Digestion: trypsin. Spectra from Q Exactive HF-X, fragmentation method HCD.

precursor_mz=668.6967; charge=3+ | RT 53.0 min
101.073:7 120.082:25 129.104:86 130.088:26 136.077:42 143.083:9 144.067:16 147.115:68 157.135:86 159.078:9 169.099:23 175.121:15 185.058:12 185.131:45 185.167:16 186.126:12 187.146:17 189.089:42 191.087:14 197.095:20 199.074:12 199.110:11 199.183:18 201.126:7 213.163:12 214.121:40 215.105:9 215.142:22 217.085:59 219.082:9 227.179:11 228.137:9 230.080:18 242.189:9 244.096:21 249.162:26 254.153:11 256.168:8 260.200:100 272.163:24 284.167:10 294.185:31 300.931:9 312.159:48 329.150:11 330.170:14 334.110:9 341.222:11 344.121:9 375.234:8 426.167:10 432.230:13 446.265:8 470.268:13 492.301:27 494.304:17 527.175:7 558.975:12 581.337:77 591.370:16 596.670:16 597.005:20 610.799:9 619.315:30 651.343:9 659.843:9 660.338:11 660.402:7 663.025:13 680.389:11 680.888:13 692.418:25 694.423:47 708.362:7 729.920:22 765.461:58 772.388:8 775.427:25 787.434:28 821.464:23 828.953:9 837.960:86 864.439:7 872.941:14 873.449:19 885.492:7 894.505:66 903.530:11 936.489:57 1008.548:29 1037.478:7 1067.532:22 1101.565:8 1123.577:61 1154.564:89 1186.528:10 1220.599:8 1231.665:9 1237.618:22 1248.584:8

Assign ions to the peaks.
{"129.104": "y1-H2O", "130.088": "y1-NH3", "147.115": "y1", "189.089": "a2", "199.074": "b2-H2O", "217.085": "b2", "242.189": "y2-H2O", "260.200": "y2", "312.159": "b3-H2O", "329.150": "internal-DNV", "330.170": "b3", "446.265": "y4", "558.975": "y15³⁺", "596.670": "y16³⁺", "597.005": "y16³⁺ 13C", "660.402": "y6", "663.025": "parent-NH3³⁺", "680.389": "y12²⁺", "680.888": "y12²⁺ 13C", "729.920": "y13²⁺", "775.427": "y7", "787.434": "y14²⁺", "828.953": "y15-H2O²⁺", "837.960": "y15²⁺", "864.439": "b16-NH3²⁺", "872.941": "b16²⁺", "873.449": "b16²⁺ 13C", "885.492": "y16-H2O²⁺", "894.505": "y16²⁺", "903.530": "y8", "1101.565": "b10", "1231.665": "y11"}

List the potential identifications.
DTITDVKDNVKDTIADLK (prob. 0.99)